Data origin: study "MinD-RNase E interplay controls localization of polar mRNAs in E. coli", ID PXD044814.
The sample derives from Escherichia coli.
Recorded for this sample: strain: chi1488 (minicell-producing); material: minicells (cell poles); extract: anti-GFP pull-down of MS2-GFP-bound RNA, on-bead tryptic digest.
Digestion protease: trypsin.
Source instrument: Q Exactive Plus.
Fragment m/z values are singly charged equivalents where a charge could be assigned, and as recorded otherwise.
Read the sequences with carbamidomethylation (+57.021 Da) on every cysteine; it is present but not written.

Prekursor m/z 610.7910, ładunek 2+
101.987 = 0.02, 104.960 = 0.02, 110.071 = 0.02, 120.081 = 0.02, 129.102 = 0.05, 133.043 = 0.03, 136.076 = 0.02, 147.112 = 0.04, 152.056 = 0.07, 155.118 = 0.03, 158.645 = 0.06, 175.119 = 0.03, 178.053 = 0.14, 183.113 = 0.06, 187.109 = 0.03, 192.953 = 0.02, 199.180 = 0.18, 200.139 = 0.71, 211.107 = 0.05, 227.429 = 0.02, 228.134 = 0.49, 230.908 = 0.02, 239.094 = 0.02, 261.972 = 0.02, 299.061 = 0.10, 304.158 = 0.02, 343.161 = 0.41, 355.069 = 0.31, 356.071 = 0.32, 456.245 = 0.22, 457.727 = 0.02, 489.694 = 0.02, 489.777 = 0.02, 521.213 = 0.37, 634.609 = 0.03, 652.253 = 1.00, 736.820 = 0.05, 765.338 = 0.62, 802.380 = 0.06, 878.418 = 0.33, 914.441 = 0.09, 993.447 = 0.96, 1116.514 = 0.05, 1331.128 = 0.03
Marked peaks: 133.043 = immonium C(cam); 175.119 = y1; 200.139 = a2; 211.107 = b2-NH3; 228.134 = b2; 304.158 = y2; 343.161 = b3; 456.245 = b4; 521.213 = y4; 652.253 = y5; 765.338 = y6; 878.418 = y7; 993.447 = y8
Peptide call: NLDLIMGCER (prob. 99%)
Modifications: only the fixed ones
Calculated monoisotopic mass: 1219.5689 Da
Explained intensity: 73%
Backbone bonds with an ion: 7 of 9